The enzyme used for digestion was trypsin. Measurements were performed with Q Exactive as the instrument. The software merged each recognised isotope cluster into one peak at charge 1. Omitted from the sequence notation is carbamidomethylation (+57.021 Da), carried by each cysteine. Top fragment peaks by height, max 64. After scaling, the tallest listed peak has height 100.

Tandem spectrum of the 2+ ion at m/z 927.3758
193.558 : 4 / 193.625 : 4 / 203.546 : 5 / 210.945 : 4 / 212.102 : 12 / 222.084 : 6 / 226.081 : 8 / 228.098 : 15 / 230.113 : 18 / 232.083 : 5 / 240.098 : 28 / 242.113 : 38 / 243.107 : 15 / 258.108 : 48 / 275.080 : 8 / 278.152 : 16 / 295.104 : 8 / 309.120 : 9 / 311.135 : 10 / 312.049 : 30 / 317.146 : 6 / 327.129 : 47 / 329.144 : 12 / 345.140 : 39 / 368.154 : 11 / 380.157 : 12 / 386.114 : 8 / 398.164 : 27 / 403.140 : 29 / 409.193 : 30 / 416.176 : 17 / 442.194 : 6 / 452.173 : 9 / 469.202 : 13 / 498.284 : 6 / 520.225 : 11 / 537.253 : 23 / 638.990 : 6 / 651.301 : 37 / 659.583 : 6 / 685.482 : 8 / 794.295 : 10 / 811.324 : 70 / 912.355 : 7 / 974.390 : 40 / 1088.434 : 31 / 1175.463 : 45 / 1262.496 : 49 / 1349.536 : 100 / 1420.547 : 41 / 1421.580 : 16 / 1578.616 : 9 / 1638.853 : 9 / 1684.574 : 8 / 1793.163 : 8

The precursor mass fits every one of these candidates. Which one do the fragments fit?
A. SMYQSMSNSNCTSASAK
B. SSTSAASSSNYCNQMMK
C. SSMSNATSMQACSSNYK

B, which is SSTSAASSSNYCNQMMK. b and y ions with a match: 1 for A, 12 for B and 2 for C.

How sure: near certain
Labelled peaks: 278.152 (y2); 409.193 (y3); 537.253 (y4); 651.301 (y5); 811.324 (y6); 974.390 (y7); 1088.434 (y8); 1175.463 (y9); 1262.496 (y10); 1349.536 (y11); 1420.547 (y12); 1578.616 (y14); 520.225 (y4-NH3); 794.295 (y6-NH3); 258.108 (b3-H2O); 345.140 (b4-H2O); 416.176 (b5-H2O); 212.102 (int(SAA-H2O)); 230.113 (int(SAA)); 243.107 (int(NQ)); 275.080 (int(CN)); 317.146 (int(SAAS)); 403.140 (int(CNQ))